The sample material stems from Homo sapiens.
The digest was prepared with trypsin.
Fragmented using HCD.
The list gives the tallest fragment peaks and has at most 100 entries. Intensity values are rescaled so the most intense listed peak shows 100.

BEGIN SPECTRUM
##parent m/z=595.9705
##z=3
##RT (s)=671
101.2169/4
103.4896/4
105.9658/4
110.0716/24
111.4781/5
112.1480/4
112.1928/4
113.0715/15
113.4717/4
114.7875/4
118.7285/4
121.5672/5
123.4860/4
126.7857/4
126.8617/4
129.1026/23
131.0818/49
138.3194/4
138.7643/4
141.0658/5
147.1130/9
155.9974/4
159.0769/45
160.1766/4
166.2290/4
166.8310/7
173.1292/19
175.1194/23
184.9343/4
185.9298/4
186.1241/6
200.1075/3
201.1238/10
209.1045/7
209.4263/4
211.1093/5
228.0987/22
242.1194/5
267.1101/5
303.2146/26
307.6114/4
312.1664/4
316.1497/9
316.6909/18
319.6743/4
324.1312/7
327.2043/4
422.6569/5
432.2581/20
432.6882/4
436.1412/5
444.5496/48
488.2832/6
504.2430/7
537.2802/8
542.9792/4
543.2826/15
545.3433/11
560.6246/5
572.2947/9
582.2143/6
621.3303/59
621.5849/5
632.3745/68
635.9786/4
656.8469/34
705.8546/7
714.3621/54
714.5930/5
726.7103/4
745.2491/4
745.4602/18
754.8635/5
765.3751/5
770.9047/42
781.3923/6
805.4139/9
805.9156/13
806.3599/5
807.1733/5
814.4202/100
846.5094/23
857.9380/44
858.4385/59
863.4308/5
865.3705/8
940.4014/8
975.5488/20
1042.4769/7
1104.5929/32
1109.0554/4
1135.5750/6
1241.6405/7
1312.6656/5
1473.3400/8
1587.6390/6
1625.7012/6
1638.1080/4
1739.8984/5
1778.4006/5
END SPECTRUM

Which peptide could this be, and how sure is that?
ASSLDAHEETISIEKR
Conf.: 0.99
Close rivals: none close

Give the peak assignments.
immonium H 110.0716, a(2) 131.0818, b(2)-H2O 141.0658, b(2) 159.0769, internal-SL-CO 173.1292, y(1) 175.1194, internal-SL 201.1238, internal-AH 209.1045, b(3)-H2O 228.0987, internal-HE 267.1101, y(2) 303.2146, internal-SLD 316.1497, y(5)++ 316.6909, internal-DAH 324.1312, y(3) 432.2581, y(8)++ 488.2832, y(14)+++ 543.2826, y(4) 545.3433, y(15)+++ 572.2947, y(10)++ 621.3303, y(5) 632.3745, y(11)++ 656.8469, y(12)-NH3++ 705.8546, y(12)++ 714.3621, y(6) 745.4602, y(13)++ 770.9047, y(14)-H2O++ 805.4139, y(14)-H2O++ isotope 805.9156, y(14)++ 814.4202, y(7) 846.5094, y(15)++ 857.9380, y(15)++ isotope 858.4385, b(9) 940.4014, y(8) 975.5488, y(9) 1104.5929